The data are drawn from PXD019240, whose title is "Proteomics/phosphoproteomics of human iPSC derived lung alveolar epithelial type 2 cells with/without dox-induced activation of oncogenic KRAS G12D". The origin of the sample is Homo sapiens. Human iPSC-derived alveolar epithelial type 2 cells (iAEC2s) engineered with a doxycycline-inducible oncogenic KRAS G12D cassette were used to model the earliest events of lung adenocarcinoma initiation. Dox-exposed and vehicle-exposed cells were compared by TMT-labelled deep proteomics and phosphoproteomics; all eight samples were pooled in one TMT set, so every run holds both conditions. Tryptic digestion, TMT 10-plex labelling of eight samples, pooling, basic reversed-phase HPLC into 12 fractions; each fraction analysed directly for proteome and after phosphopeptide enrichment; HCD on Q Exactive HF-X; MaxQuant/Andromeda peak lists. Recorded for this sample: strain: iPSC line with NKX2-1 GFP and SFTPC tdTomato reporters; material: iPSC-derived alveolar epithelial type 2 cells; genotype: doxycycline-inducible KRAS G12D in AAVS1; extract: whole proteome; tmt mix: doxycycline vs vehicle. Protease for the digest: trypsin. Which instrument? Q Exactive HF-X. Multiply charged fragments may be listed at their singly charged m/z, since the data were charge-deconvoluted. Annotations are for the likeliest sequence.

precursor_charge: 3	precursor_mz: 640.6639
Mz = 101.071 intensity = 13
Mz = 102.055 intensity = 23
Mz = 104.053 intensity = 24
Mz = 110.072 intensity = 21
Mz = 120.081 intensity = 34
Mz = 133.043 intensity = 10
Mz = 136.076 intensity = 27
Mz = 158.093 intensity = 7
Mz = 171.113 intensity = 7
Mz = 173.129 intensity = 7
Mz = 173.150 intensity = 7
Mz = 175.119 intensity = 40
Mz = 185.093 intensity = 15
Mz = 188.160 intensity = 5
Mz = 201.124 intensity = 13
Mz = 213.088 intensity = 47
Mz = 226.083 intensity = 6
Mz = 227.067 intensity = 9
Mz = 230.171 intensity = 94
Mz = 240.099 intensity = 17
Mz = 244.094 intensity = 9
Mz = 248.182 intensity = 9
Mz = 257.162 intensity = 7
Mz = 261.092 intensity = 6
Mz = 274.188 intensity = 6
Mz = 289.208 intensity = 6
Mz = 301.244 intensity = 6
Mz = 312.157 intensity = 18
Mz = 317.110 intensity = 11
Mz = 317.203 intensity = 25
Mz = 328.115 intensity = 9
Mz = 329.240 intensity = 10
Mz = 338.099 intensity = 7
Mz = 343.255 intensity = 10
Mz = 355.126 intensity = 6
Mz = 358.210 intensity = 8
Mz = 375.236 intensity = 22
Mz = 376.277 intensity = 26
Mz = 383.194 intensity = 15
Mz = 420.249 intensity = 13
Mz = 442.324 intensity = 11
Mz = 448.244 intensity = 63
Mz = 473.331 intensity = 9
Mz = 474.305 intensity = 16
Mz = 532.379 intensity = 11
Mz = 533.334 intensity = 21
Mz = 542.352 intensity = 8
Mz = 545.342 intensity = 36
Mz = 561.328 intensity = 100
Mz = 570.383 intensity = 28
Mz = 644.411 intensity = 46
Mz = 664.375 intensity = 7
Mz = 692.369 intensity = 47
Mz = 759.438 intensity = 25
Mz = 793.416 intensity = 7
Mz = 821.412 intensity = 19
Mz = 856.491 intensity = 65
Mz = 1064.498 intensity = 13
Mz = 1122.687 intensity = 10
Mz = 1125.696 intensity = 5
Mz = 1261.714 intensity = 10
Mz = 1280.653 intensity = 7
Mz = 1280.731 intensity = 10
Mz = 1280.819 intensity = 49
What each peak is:
mz,ion
175.119,y1
274.188,y2
375.236,y3
474.305,y4
545.342,y5
644.411,y6
759.438,y7
856.491,y8
317.203,b1
448.244,b2
561.328,b3
692.369,b4
821.412,b5
1064.498,b7
158.093,y1-NH3
257.162,y2-NH3
358.210,y3-NH3
289.208,a1
420.249,a2
533.334,a3
664.375,a4
793.416,a5
171.113,VA internal
173.129,VT-CO internal
185.093,DP-CO internal
201.124,VT internal
213.088,DP internal
244.094,QD internal
261.092,ME internal
312.157,PDV internal
328.115,DPD internal
383.194,PDVA internal
101.071,imm Q
102.055,imm E
104.053,imm M
230.171,intact tag
First choice: (tmt)-SMLMEQDPDVAVTVR [99%]
Monoisotopic mass: 1918.9695 Da | Precursor error: +0.2 ppm | Matched intensity: 70% | Backbone bonds with an ion: 13 of 14 | Source protein: Nucleolar complex protein 3 homolog (NOC3L, Q8WTT2) | Organism: Homo sapiens | Neutral mass: 1918.970 Da | Order not shown by the fragments: Q6-D7